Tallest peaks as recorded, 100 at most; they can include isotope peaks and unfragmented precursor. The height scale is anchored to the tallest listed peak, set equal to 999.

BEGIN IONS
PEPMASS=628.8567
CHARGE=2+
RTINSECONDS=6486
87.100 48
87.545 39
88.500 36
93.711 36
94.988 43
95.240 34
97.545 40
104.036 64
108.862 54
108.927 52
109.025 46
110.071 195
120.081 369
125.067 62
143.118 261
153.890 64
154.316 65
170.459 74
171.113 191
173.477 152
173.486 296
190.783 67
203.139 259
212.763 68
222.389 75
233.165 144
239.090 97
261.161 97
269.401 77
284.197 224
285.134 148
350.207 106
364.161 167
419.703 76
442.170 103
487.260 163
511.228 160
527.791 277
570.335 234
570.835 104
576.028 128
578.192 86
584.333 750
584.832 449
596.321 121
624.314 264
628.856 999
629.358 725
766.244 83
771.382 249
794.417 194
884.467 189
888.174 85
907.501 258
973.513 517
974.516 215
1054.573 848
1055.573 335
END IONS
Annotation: {"110.071": "imm H", "120.081": "imm F", "143.118": "a2", "171.113": "b2", "203.139": "y2", "233.165": "internal FL-28", "261.161": "internal FL", "284.197": "b3", "285.134": "internal HF", "350.207": "y3", "364.161": "internal PEH", "487.260": "y8^2", "511.228": "internal PEHF", "527.791": "b9^2", "584.333": "b10^2", "584.832": "b10^2 isotope", "624.314": "internal PEHFL", "628.856": "precursor^2", "629.358": "precursor^2 isotope", "771.382": "internal PEHFLF", "794.417": "b7", "907.501": "b8", "973.513": "y8", "974.516": "y8 isotope", "1054.573": "b9", "1055.573": "b9 isotope"}
Top hit: GLLPEHFLFLA (confident)
Molecular formula: C63H93N13O14 | Mass error: +1.9 ppm | Bond coverage: 6 of 10 | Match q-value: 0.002 | From protein: Signal transducer and activator of transcription 6 (STAT6, P42226)

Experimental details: Sample species: Homo sapiens. The sample: run type: fraction series; strain: SK-N-MC expressing HLA-A*02:01; material: cells; health: Ewing sarcoma; treatment: interferon gamma; dose: 100 IU/mL; time: 24 h; extract: HLA class I peptides (bb7.2 immunoprecipitation); fraction: 2. Was there a digestion step? No, the peptides were measured without protease treatment. Data were collected with HCD fragmentation on Orbitrap Fusion.